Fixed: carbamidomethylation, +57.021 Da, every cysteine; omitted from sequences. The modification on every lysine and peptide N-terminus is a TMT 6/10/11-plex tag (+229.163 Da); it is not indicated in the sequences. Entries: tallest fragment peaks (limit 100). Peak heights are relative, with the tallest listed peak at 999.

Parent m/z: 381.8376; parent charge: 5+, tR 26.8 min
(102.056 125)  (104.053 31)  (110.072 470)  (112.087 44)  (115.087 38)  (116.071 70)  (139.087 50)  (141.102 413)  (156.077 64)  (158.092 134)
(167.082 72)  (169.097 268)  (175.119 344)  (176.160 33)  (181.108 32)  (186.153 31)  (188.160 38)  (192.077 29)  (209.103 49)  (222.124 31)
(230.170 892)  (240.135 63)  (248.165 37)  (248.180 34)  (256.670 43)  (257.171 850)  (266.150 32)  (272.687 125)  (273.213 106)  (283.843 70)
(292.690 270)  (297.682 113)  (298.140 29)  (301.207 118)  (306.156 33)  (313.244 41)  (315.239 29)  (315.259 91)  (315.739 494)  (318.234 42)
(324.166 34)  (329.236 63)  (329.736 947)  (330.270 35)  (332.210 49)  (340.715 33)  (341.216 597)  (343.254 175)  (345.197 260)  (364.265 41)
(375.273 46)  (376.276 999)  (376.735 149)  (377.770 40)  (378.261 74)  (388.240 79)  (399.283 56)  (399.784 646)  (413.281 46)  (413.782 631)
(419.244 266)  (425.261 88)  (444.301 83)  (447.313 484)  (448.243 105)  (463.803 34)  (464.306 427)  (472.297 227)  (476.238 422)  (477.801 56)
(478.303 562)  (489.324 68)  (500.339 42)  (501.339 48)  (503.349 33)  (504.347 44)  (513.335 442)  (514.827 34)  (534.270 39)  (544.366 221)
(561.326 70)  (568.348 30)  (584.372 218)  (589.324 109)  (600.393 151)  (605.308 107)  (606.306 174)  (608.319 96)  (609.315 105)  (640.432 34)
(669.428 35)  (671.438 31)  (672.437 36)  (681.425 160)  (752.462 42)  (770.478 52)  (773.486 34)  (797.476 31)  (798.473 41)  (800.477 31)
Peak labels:
| m/z | ion |
|---|---|
| 102.056 | imm(E) |
| 110.072 | imm(H) |
| 141.102 | internal-PA-CO |
| 169.097 | internal-PA |
| 181.108 | internal-AH-CO |
| 209.103 | internal-AH |
| 230.170 | cleaved tag |
| 240.135 | internal-APA |
| 257.171 | y2^2 |
| 266.150 | internal-PAP |
| 273.213 | a1 |
| 283.843 | y6^3 |
| 292.690 | y3^2 |
| 298.140 | internal-PAE |
| 301.207 | b1 |
| 306.156 | internal-PAH |
| 329.736 | b2^2 |
| 341.216 | y4^2 |
| 376.276 | y1 |
| 376.735 | y5^2 |
| 378.261 | b3^2 |
| 413.782 | b4^2 |
| 425.261 | y6^2 |
| 478.303 | b5^2 |
| 513.335 | y2 |
| 568.348 | b7-H2O^2 |
| 584.372 | y3 |
| 681.425 | y4 |
| 752.462 | y5 |
Call: AKPAETPAPAHK [almost certain, 99%]
Formula: C78[13C]12H148N19[15N]3O22
Theoretical neutral mass: 1904.1452 Da
Error: +3.4 ppm
Share of listed intensity explained: 54%
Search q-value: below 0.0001
Protein match: Dihydrolipoyllysine-residue succinyltransferase component of 2-oxoglutarate dehydrogenase complex, mitochondrial (Dlst, Q9D2G2)
Taxon: Mus musculus
Measured neutral mass: 1904.152 Da
Residues the ladder does not order: none

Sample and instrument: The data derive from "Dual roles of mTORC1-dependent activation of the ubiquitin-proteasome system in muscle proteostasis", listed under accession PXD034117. The origin of the sample is Mus musculus. The sample: material: skeletal muscle. Proteolytic enzyme: trypsin. Instrument | Q Exactive HF.